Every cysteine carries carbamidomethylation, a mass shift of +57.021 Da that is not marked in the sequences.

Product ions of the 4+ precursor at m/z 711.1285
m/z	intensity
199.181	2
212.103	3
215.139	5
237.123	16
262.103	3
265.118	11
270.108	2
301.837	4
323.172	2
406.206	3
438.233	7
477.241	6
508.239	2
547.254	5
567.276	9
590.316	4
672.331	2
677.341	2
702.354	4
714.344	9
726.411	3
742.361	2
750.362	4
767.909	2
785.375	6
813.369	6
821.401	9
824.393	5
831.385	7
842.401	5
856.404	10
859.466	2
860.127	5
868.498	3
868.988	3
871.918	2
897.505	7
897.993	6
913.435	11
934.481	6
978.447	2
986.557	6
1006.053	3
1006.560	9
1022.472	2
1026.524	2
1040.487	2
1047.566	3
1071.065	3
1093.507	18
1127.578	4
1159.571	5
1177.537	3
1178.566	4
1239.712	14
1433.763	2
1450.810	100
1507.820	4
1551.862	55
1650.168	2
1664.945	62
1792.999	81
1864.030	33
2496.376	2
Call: YTPSGPVEFAGAITPNPRPVSLLASSGR, secure, 99%
Chemical formula: C127H201N35O39; Monoisotopic mass: 2840.4821 Da; Precursor error: +1.0 ppm; Explained intensity: 71%; Bonds covered: 15 of 27; Source protein: Rhamnogalacturonase A/B/Epimerase-like pectate lyase domain-containing protein (SMACR_03480, A0A8S8ZWV1); Protein positions: 346-373; Neutral mass: 2840.485 Da; Order not fixed by the main ion series: Y1-T2, P3-V7, P15-N16, P17-R18, P19-V20, S21-L22, S25-R28
Matched peaks: {"212.103": "int(PN)", "215.139": "int(IT)", "237.123": "a2", "265.118": "b2", "406.206": "y4", "438.233": "int(PSGPV)", "477.241": "y5", "567.276": "int(PSGPVE)", "590.316": "y6", "702.354": "b7", "767.909": "y15-NH3(2+)", "813.369": "b8-H2O", "831.385": "b8", "868.498": "y17(2+)", "978.447": "b9", "986.557": "y10", "1006.053": "y20(2+)", "1026.524": "b20(2+)", "1177.537": "b12", "1239.712": "y12", "1433.763": "y14-NH3", "1450.810": "y14", "1551.862": "y15", "1664.945": "y16", "1792.999": "y18", "1864.030": "y19"}

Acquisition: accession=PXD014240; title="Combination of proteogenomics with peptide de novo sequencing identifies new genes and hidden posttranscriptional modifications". The biological source of the sample is Sordaria macrospora. Sample conditions: strain: R19027 (wild type); genotype: wild type; genome: PRJNA391581; material: mycelium; time: 7 days; medium: BMM liquid medium; method: trypsin digestion, pH 8. Digest: trypsin.